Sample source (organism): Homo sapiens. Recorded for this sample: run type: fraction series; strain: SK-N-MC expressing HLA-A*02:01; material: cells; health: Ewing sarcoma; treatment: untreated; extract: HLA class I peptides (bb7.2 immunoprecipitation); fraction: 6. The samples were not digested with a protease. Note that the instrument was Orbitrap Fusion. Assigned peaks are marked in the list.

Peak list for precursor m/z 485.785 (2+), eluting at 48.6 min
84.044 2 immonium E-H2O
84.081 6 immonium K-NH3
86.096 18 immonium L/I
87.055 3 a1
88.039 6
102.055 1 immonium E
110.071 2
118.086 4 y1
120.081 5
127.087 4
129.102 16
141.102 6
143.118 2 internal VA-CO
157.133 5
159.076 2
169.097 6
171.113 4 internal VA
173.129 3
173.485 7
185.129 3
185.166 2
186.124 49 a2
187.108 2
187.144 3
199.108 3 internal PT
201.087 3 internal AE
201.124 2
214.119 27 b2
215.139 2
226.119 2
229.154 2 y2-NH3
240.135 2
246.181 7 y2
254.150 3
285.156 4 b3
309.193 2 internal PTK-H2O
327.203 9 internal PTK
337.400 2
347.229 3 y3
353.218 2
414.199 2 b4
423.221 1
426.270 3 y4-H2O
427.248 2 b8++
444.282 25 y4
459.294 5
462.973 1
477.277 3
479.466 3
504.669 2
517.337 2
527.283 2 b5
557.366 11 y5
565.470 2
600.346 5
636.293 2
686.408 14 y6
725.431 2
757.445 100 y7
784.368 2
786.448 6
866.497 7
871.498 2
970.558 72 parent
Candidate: NVAELPTKV
Assignment confidence: 99%
Other contenders: n/a
PTMs: none | Cleavages seen: 7 of 8 | Protein's organism: Homo sapiens | Precursor neutral mass: 969.555 Da